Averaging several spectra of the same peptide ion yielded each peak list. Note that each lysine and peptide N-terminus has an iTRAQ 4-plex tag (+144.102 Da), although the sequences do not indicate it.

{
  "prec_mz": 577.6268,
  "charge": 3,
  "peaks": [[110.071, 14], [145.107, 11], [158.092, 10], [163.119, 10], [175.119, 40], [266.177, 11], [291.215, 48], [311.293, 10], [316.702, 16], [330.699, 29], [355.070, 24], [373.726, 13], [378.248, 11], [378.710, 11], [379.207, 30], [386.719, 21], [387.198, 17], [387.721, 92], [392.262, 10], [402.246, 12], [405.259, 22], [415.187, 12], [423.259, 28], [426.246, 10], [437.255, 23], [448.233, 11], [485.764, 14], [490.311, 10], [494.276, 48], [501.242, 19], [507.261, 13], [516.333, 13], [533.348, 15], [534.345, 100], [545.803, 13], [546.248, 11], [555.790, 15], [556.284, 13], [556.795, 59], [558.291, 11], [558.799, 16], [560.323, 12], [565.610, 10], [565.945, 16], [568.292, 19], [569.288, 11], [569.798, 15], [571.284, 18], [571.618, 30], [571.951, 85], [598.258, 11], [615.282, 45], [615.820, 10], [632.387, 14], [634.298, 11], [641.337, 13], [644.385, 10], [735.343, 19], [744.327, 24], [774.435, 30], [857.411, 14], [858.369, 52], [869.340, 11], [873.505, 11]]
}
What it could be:
1. KNENVNENNPDR: 99%
PTMs: only the fixed ones | Elemental formula: C64[13C]6H115N23[15N]2O26 | Monoisotopic mass: 1729.8587 Da | Order taken from the database: K1-N2, P10-D11
Marked peaks: 175.12 is y1 +R | 387.20 is y3 +PD | 501.24 is y4 +N | 615.28 is y5 +N | 744.33 is y6 +E | 858.37 is y7 +N | 266.18 is b2++ +KN | 330.70 is b3++ +E | 774.44 is b4 +N | 387.72 is b4++ | 873.51 is b5 +V | 437.26 is b5++ | 494.28 is b6++ +N | 558.80 is b7++ +E | 615.82 is b8++ +N | 158.09 is y1-NH3 | 598.26 is y5-NH3 | 379.21 is b4-NH3++ | 485.76 is b6-NH3++ | 571.62 is prec-H2O+++ | 571.95 is prec-NH3+++ | 145.11 is whole tag

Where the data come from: The origin of the sample is Plasmodium falciparum. Fragmented by HCD.